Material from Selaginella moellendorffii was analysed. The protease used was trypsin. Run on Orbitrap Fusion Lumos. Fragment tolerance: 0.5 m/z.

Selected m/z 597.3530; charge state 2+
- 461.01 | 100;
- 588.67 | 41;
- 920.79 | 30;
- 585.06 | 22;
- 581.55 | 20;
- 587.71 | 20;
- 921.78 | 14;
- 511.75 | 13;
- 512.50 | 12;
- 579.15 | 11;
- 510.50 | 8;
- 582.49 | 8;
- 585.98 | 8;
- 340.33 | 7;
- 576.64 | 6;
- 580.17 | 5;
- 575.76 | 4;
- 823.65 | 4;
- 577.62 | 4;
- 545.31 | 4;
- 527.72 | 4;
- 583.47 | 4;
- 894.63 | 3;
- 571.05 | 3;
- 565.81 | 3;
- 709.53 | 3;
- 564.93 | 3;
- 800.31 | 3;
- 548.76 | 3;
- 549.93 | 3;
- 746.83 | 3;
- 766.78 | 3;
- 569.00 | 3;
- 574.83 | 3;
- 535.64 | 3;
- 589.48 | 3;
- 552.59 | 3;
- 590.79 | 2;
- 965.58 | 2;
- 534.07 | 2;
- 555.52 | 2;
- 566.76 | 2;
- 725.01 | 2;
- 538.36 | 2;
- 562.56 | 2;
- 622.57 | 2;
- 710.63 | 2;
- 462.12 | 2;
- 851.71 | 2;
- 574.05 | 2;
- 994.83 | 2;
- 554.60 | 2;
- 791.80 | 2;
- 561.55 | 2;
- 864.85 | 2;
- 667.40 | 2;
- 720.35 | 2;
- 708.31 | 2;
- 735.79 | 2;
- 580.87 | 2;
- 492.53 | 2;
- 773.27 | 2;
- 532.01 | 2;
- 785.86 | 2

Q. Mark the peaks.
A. 581.55 [y(5)], 709.53 [y(6) +K], 920.79 [y(9) +PGG], 461.01 [y(9)²⁺ or b(10)²⁺], 510.50 [y(10)²⁺ or b(11)²⁺], 588.67 [prec-H2O²⁺], 582.49 [y(5)+i], 921.78 [y(9)+i]

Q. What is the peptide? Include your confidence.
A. SSVPGGKPLPVR (98%)

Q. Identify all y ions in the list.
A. y5, y6 and y9.

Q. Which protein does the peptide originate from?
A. Malate dehydrogenase (SELMODRAFT_232627, D8RXR3), residues 2 to 13; it is shared, with other genes numbering 1.

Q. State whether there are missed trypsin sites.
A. No site was missed.